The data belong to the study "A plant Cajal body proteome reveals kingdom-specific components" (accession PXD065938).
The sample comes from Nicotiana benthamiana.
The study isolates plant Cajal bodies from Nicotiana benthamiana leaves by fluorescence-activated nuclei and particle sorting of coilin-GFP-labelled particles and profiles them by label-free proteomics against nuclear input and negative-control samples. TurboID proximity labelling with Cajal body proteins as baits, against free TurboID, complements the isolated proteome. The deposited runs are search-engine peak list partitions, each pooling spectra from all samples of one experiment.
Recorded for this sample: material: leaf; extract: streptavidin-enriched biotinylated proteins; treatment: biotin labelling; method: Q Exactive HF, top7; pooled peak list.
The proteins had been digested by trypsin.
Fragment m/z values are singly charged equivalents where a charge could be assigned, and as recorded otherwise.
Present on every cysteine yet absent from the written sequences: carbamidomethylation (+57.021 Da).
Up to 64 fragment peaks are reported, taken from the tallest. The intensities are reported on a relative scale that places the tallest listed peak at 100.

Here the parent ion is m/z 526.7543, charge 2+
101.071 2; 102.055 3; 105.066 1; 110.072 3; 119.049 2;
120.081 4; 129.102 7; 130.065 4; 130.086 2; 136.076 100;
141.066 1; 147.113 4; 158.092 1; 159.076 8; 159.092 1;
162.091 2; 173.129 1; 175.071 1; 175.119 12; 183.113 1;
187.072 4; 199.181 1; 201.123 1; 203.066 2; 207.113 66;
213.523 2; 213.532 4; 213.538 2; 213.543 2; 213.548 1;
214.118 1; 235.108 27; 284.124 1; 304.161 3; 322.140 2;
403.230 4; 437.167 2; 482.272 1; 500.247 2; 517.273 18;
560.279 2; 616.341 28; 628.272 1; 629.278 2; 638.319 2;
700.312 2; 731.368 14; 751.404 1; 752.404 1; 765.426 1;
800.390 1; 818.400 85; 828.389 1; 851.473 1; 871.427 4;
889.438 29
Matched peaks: {"102.055": "imm E", "136.076": "imm Y", "141.066": "internal-AS-H2O", "158.092": "y1-NH3+", "159.076": "internal-AS", "175.071": "internal-SD-CO", "175.119": "y1+", "203.066": "internal-SD", "207.113": "a2+", "214.118": "internal-VN", "235.108": "b2+", "304.161": "y2+", "322.140": "b3+", "403.230": "y3+", "437.167": "b4+", "500.247": "y4-NH3+", "517.273": "y4+", "616.341": "y5+", "731.368": "y6+", "800.390": "y7-H2O+", "818.400": "y7+", "871.427": "y8-H2O+", "889.438": "y8+"}
Rank 1: YASDVNVER [high]
Modified residues: none
Elemental formula: C44H69N13O17
Intensity explained: 85%
Bonds covered: 8 of 8
Precursor neutral mass: 1051.494 Da
Order not shown by the fragments: none